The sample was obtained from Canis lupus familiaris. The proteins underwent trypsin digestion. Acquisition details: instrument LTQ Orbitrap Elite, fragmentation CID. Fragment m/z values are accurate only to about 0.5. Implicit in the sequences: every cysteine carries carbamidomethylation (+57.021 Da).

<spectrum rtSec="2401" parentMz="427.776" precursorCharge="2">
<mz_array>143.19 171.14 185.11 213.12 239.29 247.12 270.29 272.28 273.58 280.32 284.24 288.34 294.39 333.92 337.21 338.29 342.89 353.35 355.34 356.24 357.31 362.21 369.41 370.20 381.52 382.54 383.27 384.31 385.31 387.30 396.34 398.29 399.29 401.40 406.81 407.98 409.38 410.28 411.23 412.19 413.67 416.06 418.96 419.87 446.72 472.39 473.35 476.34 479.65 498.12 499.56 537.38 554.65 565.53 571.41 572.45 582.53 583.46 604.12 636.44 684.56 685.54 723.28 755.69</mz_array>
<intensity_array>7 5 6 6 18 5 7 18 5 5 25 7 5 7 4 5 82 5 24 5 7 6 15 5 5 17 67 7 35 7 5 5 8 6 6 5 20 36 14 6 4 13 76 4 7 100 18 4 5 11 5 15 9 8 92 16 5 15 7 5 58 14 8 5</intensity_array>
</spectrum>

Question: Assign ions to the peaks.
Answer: y2 272.28, y4 472.39, y5 571.41, y6 684.56, y6++ 342.89, b2 171.14, b3 284.24, b4 383.27, b6 583.46, b6-H2O 565.53, a2 143.19, a4 355.34, prec-H2O++ 418.96, b4 isotope 384.31, y4 isotope 473.35, y5 isotope 572.45, y6 isotope 685.54

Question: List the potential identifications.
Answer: GLLVISPR
Estimated confidence: confident

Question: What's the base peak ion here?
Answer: Ion y4 is the peak at m/z 472.39: the last 4 residues (ISPR), charge 1+.